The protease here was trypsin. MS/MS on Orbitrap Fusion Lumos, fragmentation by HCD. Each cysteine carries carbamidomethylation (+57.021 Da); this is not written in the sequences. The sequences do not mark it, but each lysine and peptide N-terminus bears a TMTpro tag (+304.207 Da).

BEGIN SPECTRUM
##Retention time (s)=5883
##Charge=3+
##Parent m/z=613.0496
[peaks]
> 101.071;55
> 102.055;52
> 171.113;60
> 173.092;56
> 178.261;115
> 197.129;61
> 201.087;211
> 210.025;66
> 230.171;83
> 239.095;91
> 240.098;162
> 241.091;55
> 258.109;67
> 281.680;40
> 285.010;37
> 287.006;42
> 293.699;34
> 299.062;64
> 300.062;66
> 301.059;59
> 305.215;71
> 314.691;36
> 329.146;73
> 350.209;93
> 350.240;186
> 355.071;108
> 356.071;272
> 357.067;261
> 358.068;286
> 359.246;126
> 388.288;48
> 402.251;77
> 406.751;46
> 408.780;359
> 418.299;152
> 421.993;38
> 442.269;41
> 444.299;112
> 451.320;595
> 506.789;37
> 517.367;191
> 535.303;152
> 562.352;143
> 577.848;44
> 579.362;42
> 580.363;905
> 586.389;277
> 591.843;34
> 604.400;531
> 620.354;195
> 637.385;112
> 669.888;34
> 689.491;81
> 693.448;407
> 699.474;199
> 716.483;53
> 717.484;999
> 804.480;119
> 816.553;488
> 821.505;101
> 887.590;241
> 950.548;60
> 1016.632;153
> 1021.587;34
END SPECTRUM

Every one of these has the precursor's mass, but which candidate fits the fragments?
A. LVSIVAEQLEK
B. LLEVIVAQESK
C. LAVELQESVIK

Answer: A

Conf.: 0.99
Annotated peaks: 101.07: immonium Q | 102.06: immonium E | 171.11: VA internal | 173.09: AE-CO internal | 201.09: AE internal | 240.10: EQ-H2O internal | 258.11: EQ internal | 281.68: y_2-H2O++ | 305.22: intact tag | 329.15: AEQ internal | 402.25: y_4-H2O++ | 418.30: b_1 | 451.32: y_1 | 517.37: b_2 | 562.35: y_2-H2O | 580.36: y_2 | 586.39: b_3-H2O | 604.40: b_3 | 689.49: a_4 | 693.45: y_3 | 699.47: b_4-H2O | 717.48: b_4 | 804.48: y_4-NH3 | 816.55: b_5 | 821.51: y_4 | 887.59: b_6 | 950.55: y_5 | 1016.63: b_7 | 1021.59: y_6